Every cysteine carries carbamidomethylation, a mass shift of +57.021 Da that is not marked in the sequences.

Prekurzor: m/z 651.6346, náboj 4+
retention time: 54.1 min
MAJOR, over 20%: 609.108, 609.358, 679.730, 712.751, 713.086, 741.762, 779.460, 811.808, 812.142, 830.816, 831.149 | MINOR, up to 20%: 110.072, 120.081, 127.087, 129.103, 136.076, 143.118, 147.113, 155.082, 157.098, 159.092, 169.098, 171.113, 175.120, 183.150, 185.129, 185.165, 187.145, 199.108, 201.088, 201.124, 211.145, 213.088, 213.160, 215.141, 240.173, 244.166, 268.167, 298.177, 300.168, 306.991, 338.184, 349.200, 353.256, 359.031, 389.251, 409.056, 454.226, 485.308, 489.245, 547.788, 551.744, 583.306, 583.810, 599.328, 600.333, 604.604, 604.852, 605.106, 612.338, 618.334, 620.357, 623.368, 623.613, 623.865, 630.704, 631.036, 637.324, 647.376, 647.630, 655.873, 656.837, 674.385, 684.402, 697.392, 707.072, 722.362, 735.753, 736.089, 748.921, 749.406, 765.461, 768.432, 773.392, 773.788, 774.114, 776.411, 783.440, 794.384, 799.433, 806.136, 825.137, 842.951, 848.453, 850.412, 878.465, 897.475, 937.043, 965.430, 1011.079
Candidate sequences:
1) LGPLSVFSAKNRWRLVGPVHLTR | probable, 90%
Elemental formula: C120H195N37O28 | Error: +4.6 ppm | Matched intensity: 70% | Bonds covered: 10 of 22 | Organism: Homo sapiens
Identified fragments: Imm-H 110.072; Imm-F 120.081; a2 143.118; Imm-W 159.092; b2 171.113; y1 175.120; a3 240.173; b3 268.167; int. PLS 298.177; y3 389.251; y21^4 609.108; y21^4 13C 609.358; y22^4 623.368; y22^4 13C 623.613; y22^4 13C2 623.865; y16^3 630.704; y16^3 13C 631.036; p-17^4 647.376; p-17^4 13C 647.630; y17^3 679.730; y18^3 712.751; y18^3 13C 713.086; y19^3 741.762; y7 779.460; b8-18 783.440; y21^3 811.808; y21^3 13C 812.142; y22^3 830.816; y22^3 13C 831.149; y16-17^2 937.043

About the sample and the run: Source species: Homo sapiens. Protein digestion was performed with trypsin. Tandem mass spectra were obtained by HCD.